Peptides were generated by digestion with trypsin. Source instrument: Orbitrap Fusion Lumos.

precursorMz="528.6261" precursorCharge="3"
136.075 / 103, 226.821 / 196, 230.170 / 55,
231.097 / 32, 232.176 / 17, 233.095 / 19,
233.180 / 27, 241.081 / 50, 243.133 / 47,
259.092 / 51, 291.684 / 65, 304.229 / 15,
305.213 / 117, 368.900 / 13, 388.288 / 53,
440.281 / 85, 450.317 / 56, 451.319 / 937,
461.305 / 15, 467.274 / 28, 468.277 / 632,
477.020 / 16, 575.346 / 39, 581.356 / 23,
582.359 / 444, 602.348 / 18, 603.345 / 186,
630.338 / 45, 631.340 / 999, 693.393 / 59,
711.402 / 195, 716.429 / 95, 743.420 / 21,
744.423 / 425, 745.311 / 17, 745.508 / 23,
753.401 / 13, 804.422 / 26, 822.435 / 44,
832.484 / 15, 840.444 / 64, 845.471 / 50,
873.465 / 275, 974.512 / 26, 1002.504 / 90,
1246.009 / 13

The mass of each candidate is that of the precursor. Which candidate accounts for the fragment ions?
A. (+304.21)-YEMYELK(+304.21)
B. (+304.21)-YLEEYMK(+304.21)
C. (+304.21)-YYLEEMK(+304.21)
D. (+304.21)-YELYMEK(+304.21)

Best fit: C
Matched b and y ions: 2 for A, 6 for B, 10 for C and 4 for D.

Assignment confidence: 99%
Matched peaks: immonium Y = 136.075 | int EE-CO = 231.097 | int EE-H2O = 241.081 | int LE = 243.133 | int EE = 259.092 | y2(2+) = 291.684 | intact tag = 305.213 | a1 = 440.281 | y1 = 451.319 | b1 = 468.277 | y2 = 582.359 | a2 = 603.345 | b2 = 631.340 | y3-H2O = 693.393 | y3 = 711.402 | a3 = 716.429 | b3 = 744.423 | y4-H2O = 822.435 | y4 = 840.444 | a4 = 845.471 | b4 = 873.465 | a5 = 974.512 | b5 = 1002.504